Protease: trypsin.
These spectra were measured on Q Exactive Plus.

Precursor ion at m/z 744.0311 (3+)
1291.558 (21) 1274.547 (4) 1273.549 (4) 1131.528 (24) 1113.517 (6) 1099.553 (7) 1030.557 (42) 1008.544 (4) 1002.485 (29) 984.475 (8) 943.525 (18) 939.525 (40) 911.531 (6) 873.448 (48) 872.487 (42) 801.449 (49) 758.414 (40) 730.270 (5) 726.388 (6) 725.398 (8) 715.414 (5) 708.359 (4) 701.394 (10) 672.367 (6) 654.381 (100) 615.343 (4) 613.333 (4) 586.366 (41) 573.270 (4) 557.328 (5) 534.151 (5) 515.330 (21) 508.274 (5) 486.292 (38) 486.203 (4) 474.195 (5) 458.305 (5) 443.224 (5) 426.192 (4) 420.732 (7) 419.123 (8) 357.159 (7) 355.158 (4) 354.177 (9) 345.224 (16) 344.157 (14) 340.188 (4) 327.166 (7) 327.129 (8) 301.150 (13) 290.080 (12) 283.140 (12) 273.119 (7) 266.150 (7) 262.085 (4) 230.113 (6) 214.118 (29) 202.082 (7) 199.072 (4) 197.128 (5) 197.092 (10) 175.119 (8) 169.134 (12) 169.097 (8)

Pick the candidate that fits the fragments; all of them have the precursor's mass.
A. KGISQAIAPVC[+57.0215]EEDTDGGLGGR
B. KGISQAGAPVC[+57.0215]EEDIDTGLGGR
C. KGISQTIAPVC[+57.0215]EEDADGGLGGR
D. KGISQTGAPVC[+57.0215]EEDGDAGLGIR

(D)
A count of matched b and y ions gives 1 for A, 1 for B, 2 for C and 16 for D.

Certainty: confident, 99%
Matched peaks:
175.12	y1
345.22	y3
458.31	y4
515.33	y5
586.37	y6
701.39	y7
758.41	y8
873.45	y9
1002.49	y10
1131.53	y11
1291.56	y12
615.34	b6
672.37	b7
420.73	b9^2
939.53	b10
1099.55	b11
984.48	y10-H2O
1113.52	y11-H2O
1273.55	y12-H2O
169.10	b2-NH3
725.40	b8-H2O
911.53	a10
169.13	int. PV-CO
197.13	int. PV
230.11	int. QT
262.09	int. C[+57.0215]E-CO
290.08	int. C[+57.0215]E
327.17	int. TGAP
357.16	int. PVC[+57.0215]
419.12	int. C[+57.0215]EE
486.20	int. PVC[+57.0215]E
534.15	int. C[+57.0215]EED
730.27	int. PVC[+57.0215]EED
1274.55	y12-H2O 13C